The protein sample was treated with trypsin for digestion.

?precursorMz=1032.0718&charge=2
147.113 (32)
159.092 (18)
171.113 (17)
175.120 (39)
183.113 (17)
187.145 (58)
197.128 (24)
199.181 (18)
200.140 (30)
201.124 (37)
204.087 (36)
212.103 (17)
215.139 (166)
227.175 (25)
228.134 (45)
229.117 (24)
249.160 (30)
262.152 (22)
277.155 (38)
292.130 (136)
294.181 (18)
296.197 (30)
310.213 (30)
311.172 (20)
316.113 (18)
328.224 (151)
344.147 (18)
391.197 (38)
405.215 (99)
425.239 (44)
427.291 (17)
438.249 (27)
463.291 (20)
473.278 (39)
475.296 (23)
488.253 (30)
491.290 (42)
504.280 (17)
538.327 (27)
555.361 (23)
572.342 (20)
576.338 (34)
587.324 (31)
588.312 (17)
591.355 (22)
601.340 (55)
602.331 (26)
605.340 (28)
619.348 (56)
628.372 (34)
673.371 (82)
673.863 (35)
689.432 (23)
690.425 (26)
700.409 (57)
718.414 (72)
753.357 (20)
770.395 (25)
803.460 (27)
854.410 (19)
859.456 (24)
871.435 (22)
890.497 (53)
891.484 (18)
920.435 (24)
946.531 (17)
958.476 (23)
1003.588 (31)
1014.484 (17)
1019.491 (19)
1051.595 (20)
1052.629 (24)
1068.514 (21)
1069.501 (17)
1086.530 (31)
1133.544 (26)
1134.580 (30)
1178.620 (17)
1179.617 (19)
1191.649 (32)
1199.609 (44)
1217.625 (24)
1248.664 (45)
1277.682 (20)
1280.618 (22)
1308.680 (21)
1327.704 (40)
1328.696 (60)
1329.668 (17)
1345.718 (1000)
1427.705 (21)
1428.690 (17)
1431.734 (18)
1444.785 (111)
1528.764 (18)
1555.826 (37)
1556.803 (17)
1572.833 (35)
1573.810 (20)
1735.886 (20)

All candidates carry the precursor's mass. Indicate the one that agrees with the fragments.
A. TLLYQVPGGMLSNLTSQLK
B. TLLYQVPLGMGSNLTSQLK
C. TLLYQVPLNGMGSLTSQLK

Candidate A, TLLYQVPGGMLSNLTSQLK. For the b and y ions, the match counts are 19 for A, 17 for B and 15 for C.

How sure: 90%
Explained peaks: y1 147.113 | y4 475.296 | y5 576.338 | y6 689.432 | y7 803.460 | y8 890.497 | y9 1003.588 | y11 1191.649 | y12 1248.664 | y13 1345.718 | y13 2+ 673.371 | y14 1444.785 | y15 1572.833 | y16 1735.886 | b2 215.139 | b3 328.224 | b4 491.290 | b5 619.348 | b6 718.414 | y11-H2O 2+ 587.324 | y13-H2O 1327.704 | y13-NH3 1328.696 | y15-NH3 1555.826 | y16-H2O 2+ 859.456 | b2-H2O 197.128 | b3-H2O 310.213 | b4-H2O 473.278 | b5-H2O 601.340 | b6-H2O 700.409 | a2 187.145 | a4 463.291 | a5 591.355 | internal LS-H2O 183.113 | internal LL-CO 199.181 | internal QV-CO 200.140 | internal LS 201.124 | internal PGG 212.103 | internal LL 227.175 | internal QV 228.134 | internal LY-CO 249.160 | internal LY 277.155 | internal YQ 292.130 | internal VPGG 311.172 | internal YQV 391.197 | internal LYQ 405.215 | internal YQVP 488.253 | internal LYQV 504.280